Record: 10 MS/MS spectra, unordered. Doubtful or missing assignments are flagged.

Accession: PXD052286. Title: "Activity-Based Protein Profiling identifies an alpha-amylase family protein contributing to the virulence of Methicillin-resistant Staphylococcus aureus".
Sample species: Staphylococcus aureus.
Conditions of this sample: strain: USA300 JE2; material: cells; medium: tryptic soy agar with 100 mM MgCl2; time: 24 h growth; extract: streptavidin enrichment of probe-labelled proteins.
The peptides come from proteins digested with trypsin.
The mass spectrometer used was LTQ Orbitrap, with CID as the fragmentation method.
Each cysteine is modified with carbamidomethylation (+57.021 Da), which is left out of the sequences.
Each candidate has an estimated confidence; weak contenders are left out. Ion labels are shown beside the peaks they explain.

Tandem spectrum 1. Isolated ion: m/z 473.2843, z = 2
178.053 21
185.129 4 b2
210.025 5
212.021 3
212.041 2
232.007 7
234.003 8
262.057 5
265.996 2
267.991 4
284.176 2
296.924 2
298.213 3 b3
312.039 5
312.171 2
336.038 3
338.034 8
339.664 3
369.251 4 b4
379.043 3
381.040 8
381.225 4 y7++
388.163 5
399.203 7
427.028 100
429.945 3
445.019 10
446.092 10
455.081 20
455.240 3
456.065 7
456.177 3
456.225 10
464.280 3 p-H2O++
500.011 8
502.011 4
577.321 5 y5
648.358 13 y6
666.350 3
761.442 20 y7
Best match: ALIATSLEK
Confidence: tentative
Measured neutral mass: 944.554 Da

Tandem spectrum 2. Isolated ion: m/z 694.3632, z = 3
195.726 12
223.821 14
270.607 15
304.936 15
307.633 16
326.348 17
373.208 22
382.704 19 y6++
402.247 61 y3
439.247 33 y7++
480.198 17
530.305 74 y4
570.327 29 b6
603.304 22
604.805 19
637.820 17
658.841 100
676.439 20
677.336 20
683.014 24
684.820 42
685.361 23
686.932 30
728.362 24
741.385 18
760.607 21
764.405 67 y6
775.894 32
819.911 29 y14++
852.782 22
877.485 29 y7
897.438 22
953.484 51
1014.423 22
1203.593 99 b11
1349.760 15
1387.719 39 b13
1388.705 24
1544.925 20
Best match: LSQLGAEFDLELAYQNLR at M+1
Confidence: good
PTMs: none | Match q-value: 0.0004 | Measured neutral mass: 2080.068 Da (M+1 peak)

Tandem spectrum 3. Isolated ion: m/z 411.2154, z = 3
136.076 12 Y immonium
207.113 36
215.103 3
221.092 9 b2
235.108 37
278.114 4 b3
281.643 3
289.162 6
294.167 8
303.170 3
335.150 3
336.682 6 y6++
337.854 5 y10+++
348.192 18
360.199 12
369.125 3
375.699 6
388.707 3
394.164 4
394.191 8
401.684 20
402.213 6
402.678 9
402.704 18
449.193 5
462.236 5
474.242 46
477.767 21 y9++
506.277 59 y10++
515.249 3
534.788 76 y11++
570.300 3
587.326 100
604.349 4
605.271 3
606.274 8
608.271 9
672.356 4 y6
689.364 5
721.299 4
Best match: YGGPGKPEGLEK
Confidence: fair
Measured neutral mass: 1230.624 Da

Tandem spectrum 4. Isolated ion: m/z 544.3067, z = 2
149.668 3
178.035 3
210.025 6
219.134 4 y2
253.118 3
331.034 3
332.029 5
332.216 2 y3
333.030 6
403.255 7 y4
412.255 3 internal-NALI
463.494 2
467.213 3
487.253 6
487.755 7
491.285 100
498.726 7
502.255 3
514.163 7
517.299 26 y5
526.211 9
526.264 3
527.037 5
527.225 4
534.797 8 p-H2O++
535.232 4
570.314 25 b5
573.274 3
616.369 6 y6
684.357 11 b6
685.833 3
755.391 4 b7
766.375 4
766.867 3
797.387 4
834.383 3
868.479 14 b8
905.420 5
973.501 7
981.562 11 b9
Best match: LEEVVNALIS at M+1
Confidence: firm
PTMs: none | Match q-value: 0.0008 | Measured neutral mass: 1086.599 Da (M+1 peak)

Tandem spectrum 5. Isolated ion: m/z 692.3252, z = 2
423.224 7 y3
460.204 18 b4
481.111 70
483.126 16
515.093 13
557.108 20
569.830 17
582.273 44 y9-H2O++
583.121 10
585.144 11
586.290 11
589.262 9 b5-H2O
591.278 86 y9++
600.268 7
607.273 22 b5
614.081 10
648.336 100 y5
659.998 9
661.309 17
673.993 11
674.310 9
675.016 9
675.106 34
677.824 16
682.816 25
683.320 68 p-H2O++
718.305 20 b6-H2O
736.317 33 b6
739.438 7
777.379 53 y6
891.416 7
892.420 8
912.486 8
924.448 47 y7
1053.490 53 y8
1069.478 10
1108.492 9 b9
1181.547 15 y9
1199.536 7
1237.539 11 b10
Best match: TTQEFEPQFEK
Confidence: firm
PTMs: none | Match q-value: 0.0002 | Measured neutral mass: 1382.636 Da

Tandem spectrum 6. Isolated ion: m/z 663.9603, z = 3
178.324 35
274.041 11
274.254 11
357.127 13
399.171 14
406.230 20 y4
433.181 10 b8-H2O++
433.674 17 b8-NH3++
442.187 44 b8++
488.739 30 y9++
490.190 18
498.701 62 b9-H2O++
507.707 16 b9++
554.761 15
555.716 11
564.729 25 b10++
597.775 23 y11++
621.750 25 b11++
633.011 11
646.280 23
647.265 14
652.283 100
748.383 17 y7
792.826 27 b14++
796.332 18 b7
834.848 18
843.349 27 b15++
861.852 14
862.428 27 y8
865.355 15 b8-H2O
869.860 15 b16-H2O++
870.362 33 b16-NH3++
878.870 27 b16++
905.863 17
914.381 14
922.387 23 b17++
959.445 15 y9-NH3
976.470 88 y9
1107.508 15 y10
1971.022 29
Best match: HSNQSNQSMNNNDLTASK
Confidence: firm
PTMs: none | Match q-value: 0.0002 | Measured neutral mass: 1988.859 Da

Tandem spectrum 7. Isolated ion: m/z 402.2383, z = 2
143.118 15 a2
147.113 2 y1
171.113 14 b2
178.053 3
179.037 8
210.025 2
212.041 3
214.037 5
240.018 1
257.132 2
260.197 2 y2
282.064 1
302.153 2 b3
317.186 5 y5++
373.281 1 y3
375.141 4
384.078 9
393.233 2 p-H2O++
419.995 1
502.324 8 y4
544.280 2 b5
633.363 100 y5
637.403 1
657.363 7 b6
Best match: GIMEILK
Confidence: firm
PTMs: none | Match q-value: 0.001 | Measured neutral mass: 802.462 Da

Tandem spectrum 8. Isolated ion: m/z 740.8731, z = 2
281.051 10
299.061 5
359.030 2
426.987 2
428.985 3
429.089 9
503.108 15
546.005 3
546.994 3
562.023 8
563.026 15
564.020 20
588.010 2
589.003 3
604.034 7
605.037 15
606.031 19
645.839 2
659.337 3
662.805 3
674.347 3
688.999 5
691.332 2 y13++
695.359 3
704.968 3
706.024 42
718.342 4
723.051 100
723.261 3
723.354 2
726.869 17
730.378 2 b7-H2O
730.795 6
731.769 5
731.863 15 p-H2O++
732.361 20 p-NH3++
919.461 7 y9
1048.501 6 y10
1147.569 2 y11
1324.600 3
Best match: VAYVESVNSNGSVR
Confidence: good
PTMs: none | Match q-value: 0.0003 | Measured neutral mass: 1479.732 Da

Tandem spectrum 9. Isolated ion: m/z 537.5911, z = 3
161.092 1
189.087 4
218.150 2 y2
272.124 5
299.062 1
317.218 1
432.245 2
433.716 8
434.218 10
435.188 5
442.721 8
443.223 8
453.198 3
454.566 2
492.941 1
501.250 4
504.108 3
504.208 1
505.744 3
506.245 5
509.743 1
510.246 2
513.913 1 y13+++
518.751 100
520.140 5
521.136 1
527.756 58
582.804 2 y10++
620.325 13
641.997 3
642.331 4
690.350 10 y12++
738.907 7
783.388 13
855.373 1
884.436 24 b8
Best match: ACTNPQVIEQHDAK
Confidence: tentative
Measured neutral mass: 1609.751 Da

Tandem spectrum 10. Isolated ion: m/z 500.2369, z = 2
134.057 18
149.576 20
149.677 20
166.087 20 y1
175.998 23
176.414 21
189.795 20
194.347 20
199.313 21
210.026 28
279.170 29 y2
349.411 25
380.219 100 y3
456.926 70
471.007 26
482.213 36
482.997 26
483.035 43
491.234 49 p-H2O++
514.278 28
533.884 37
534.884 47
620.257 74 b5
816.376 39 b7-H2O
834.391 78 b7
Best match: DFEEVTLF
Confidence: speculative
Measured neutral mass: 998.459 Da